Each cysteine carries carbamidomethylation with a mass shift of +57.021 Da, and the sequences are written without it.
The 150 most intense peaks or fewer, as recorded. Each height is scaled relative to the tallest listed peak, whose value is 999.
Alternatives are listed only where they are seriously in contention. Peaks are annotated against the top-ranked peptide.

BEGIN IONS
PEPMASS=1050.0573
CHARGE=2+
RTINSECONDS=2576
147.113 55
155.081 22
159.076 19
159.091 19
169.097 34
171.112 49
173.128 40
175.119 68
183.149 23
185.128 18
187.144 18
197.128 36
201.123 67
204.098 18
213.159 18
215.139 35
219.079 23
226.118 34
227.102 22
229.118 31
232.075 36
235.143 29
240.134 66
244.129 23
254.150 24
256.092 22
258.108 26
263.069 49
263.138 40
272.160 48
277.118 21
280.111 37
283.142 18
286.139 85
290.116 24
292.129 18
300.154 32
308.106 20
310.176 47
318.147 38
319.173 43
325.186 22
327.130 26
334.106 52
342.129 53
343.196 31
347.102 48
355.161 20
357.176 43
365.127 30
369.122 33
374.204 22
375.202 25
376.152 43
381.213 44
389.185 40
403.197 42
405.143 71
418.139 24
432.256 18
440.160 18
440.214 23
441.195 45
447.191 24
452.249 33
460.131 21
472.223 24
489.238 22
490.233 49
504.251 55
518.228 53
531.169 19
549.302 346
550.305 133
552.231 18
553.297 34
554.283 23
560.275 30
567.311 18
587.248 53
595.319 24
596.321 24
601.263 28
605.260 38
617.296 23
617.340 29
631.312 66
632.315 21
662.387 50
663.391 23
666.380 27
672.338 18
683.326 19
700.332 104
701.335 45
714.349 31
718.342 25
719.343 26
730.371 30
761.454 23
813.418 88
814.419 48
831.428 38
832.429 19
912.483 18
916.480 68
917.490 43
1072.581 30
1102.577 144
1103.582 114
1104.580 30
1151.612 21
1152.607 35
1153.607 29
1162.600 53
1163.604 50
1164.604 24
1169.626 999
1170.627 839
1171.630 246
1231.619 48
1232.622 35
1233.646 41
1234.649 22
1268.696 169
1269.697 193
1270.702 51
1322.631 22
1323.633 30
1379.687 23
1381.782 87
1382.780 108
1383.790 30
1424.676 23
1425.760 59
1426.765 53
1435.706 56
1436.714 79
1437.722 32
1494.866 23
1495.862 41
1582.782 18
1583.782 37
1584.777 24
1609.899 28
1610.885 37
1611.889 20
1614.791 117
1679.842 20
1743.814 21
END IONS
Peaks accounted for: 173.13 a2, 175.12 y1, 201.12 b2, 254.15 b3-H2O, 272.16 b3, 290.12 int(AAM[Oxidation]), 300.15 int(GEI), 325.19 b4-H2O, 334.11 int(AM[Oxidation]D), 343.20 b4, 376.15 int(M[Oxidation]DL), 389.19 int(VAAM[Oxidation]), 405.14 int(AAM[Oxidation]D), 440.21 int(PGVGE), 447.19 int(AM[Oxidation]DL), 472.22 b5-H2O, 489.24 int(M[Oxidation]DLL), 490.23 b5, 504.25 y5, 553.30 int(PGVGEI), 587.25 b6-H2O, 605.26 b6, 617.34 y6, 700.33 b7-H2O, 701.34 b7-H2O 13C, 718.34 b7, 813.42 b8-H2O, 814.42 b8-H2O 13C, 831.43 b8, 832.43 b8 13C, 912.48 b9-H2O, 916.48 y9, 917.49 y9 13C, 1072.58 y11, 1151.61 y12-H2O, 1152.61 y12-NH3, 1153.61 y12-NH3 13C, 1169.63 y12, 1170.63 y12 13C, 1171.63 y12 13C2, 1268.70 y13, 1269.70 y13 13C, 1270.70 y13 13C2, 1381.78 y14, 1382.78 y14 13C, 1383.79 y14 13C2, 1494.87 y15, 1495.86 y15 13C, 1609.90 y16
Peptide: TVAAM[Oxidation]DLLVPGVGEIIGGSQR
Est. probability: 99%
Chemical formula: C90H155N25O30S
Precursor mass error: -4.4 ppm
Share of listed intensity explained: 52%
Backbone bonds with an ion: 13 of 20
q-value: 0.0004
Order not shown by the fragments: T1-V2, G11-V12, G13-I15, G17-Q20
Another precursor seems to contribute: AVDACFGFEPEDVLPAAYK (2+), giving 147.11 y1, 171.11 b2, 286.14 b3, 310.18 y2, 357.18 b4, 381.21 y3, 452.25 y4, 549.30 y5, 662.39 y6, 761.45 y7, 1102.58 y10, 1231.62 y11, 1435.71 y13, 1582.78 y14

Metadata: Sample details: organism: SEM1b microbial consortium (Ruminiclostridium thermocellum, Coprothermobacter proteolyticus, Methanothermobacter thermautotrophicus and others); material: cells from culture; medium: spruce cellulose medium; time: 18 h. The proteins had been digested by trypsin. Fragmentation: HCD; instrument: Q Exactive.